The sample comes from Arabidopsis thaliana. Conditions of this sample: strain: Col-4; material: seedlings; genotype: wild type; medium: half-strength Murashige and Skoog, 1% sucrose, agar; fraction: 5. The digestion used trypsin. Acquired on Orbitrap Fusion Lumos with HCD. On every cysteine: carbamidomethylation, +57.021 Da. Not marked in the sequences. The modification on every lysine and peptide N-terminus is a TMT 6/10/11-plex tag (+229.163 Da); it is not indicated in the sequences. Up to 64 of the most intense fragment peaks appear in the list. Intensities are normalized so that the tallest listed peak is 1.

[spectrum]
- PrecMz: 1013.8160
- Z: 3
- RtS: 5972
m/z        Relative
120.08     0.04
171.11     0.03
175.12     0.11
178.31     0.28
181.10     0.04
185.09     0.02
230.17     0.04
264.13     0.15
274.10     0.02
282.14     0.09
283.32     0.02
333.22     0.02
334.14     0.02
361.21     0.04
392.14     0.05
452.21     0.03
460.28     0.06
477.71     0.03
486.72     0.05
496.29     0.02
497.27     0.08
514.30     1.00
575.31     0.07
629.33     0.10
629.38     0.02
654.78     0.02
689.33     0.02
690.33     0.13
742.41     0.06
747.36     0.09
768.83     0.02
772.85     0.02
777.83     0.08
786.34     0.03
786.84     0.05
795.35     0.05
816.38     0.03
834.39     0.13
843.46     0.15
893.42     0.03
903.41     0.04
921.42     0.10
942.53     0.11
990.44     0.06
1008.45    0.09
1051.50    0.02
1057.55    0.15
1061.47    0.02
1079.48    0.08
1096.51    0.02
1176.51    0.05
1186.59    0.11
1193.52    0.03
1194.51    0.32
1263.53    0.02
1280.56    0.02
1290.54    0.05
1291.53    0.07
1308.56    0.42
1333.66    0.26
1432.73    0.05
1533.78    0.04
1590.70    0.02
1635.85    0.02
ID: MVDDGSSSADNPTTVFEDVTLDPIER
Conf.: confident
Modified residues: only the fixed ones; Formula: C125[13C]4H204N31[15N]O50S; Calculated mass: 3038.4229 Da; Bonds covered: 22 of 25; Neutral mass: 3038.426 Da
What each peak is: y4 514.30, b11 1308.56, b10 1194.51, y11 1333.66, y9 1057.55, y7 843.46, b4 690.33, b6 834.39, y1 175.12, y8 942.53, y10 1186.59, y5 629.33, b7 921.42, b8 1008.45, b5 747.36, y4-NH3 497.27, b9 1079.48, b11-NH3 1291.53, b3 575.31, y6 742.41, b8-H2O 990.44, b2 460.28, y12 1432.73, b10-H2O 1176.51, int. FED 392.14, b11-H2O 1290.54, y13 1533.78, b7-H2O 903.41, immonium F 120.08, b1 361.21, intact tag 230.17, a7 893.42, b6-H2O 816.38, y19-NH3++ 1051.50, a11 1280.56, b9-H2O 1061.47, y4-H2O 496.29, a1 333.22, int. SAD 274.10